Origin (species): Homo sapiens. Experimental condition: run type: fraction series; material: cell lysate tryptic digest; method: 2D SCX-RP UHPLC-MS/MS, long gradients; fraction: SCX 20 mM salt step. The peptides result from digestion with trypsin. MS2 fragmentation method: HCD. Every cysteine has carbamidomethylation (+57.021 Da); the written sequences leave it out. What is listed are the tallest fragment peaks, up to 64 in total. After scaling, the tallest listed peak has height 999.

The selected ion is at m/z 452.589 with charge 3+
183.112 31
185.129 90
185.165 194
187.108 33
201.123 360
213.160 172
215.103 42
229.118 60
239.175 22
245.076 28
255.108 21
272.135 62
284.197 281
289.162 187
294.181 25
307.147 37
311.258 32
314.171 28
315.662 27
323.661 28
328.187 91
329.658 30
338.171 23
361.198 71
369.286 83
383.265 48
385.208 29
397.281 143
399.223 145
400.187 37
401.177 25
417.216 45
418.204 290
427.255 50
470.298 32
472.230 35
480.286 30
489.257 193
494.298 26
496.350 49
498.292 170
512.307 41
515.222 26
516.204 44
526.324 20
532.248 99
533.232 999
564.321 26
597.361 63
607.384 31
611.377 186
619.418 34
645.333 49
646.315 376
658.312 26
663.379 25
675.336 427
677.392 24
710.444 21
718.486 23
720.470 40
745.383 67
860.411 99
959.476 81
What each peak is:
  289.162 y2
  418.204 y3
  533.232 y4
  646.315 y5
  323.661 y5²⁺
  745.383 y6
  860.411 y7
  959.476 y8
  213.160 b2
  284.197 b3
  397.281 b4
  496.350 b5
  611.377 b6
  710.444 b7
  272.135 y2-NH3
  401.177 y3-NH3
  515.222 y4-H2O
  516.204 y4-NH3
  185.165 a2
  369.286 a4
  185.129 int(AI)
  187.108 int(VD-CO)
  201.123 int(ID-CO)
  215.103 int(VD)
  229.118 int(ID)
  245.076 int(DQ(deam))
  314.171 int(VDV)
  328.187 int(IVD)
  383.265 int(VAIV)
  399.223 int(AIVD)
  427.255 int(IVDV)
Best hit: LVAIVDVIDQ(deam)NR [0.98]
PTMs: deamidation on Q10; Molecular formula: C59H102N16O20; Matched intensity: 70%; Bonds covered: 9 of 11; From protein: Large ribosomal subunit protein eL14 (RPL14, P50914); Position in protein: 24-35